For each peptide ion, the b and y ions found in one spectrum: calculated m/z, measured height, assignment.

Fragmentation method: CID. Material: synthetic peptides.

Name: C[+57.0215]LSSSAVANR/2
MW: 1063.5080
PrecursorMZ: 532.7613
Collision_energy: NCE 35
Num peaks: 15
175.119 4 y1
274.122 26 b2
289.162 6 y2
360.199 27 y3
361.154 17 b3
448.186 9 b4
459.267 22 y4
606.255 4 b6
617.337 16 y6
704.369 26 y7
705.324 15 b7
776.361 3 b8
791.401 100 y8
890.404 2 b9
904.485 1 y9

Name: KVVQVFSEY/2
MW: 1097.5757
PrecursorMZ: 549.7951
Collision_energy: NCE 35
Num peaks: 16
182.081 39 y1
228.171 9 b2
311.124 41 y2
327.239 33 b3
351.221 2 b6++
394.737 2 b7++
398.156 51 y3
455.298 26 b4
459.258 15 b8++
554.366 5 b5
644.293 29 y5
701.434 86 b6
772.351 27 y6
788.466 28 b7
871.420 6 y7
917.509 100 b8

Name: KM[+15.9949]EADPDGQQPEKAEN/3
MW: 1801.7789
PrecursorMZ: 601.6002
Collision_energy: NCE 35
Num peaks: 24
333.140 1 y3
344.169 14 y6++
408.198 2 y7++
461.235 2 y4
476.217 2 b4
494.706 11 b9++
500.738 1 y9++
558.252 3 y10++
558.735 61 b10++
590.278 5 y5
591.244 7 b5
606.778 1 y11++
671.783 2 b12++
687.331 41 y6
688.297 13 b6
735.830 4 b13++
771.349 13 b14++
803.324 3 b7
815.389 4 y7
835.870 100 b15++
837.849 2 y15++
860.345 1 b8
988.404 4 b9
1116.463 4 b10

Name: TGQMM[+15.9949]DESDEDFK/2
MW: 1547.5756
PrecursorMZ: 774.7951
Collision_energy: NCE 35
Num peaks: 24
287.135 21 b3
294.181 45 y2
409.208 21 y3
418.175 13 b4
492.693 1 y8++
538.251 32 y4
565.211 18 b5
566.211 6 y9++
631.731 13 y10++
653.278 30 y5
680.238 23 b6
695.760 46 y11++
724.271 18 y12++
740.310 84 y6
809.280 18 b7
869.352 40 y7
896.312 5 b8
984.379 100 y8
1011.339 26 b9
1131.415 95 y9
1140.382 15 b10
1255.409 67 b11
1262.455 93 y10
1402.477 13 b12

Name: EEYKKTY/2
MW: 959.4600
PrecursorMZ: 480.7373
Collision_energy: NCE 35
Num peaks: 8
182.081 67 y1
283.129 33 y2
351.695 100 y5++
390.200 67 b6++
411.224 33 y3
678.346 33 b5
702.382 100 y5
779.393 33 b6

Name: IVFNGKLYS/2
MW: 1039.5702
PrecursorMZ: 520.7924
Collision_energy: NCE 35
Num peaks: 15
213.160 30 b2
269.113 5 y2
360.228 4 b3
414.716 16 y7++
464.250 5 y8++
468.271 22 b8++
474.271 4 b4
510.292 1 y4
567.314 8 y5
659.388 2 b6
681.357 12 y6
772.472 12 b7
828.425 100 y7
927.493 3 y8
935.535 14 b8

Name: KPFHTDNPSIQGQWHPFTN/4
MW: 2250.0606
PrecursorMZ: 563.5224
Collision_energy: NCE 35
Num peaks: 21
234.108 5 y2
422.547 18 b11+++
441.554 23 b12+++
478.230 18 y4
484.241 14 b13+++
493.728 9 y8++
512.746 45 b9++
546.267 27 b14+++
569.288 32 b10++
591.953 50 b15+++
615.289 9 y5
624.304 5 b16+++
633.317 41 b11++
661.828 9 b12++
673.327 100 b17+++
675.978 5 y17+++
725.857 18 b13++
726.357 23 b6
801.368 23 y6
818.897 5 b14++
986.448 14 y8

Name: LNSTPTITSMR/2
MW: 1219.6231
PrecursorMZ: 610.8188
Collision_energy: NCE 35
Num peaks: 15
228.134 12 b2
315.166 3 b3
354.689 1 y6++
393.191 5 y3
403.215 6 y7++
416.214 9 b4
453.739 2 y8++
494.239 15 y4
554.277 3 y10++
708.371 3 y6
727.398 3 b7
805.424 100 y7
906.471 12 y8
993.503 34 y9
1107.546 1 y10

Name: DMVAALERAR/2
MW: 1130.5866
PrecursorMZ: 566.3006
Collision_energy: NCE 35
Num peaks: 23
175.119 4 y1
246.156 4 y2
247.075 10 b2
322.696 2 y5++
346.143 6 b3
358.214 3 y6++
393.733 5 y7++
402.257 11 y3
417.180 6 b4
443.267 6 y8++
443.726 6 b8++
479.245 1 b9++
488.217 7 b5
508.787 100 y9++
531.300 6 y4
601.301 3 b6
644.384 4 y5
715.421 5 y6
730.344 2 b7
786.458 7 y7
885.526 2 y8
886.445 4 b8
957.482 7 b9

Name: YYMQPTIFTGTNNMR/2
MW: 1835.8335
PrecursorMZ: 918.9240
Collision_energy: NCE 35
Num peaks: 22
327.134 11 b2
420.202 1 y3
458.174 6 b3
534.245 3 y4
586.233 14 b4
626.311 10 y11++
635.293 3 y5
683.286 1 b5
690.340 6 y12++
692.314 13 y6
755.861 13 y13++
784.333 3 b6
793.362 19 y7
897.417 18 b7
940.431 48 y8
1044.486 6 b8
1053.515 6 y9
1145.534 4 b9
1154.562 4 y10
1251.615 100 y11
1379.674 6 y12
1510.714 2 y13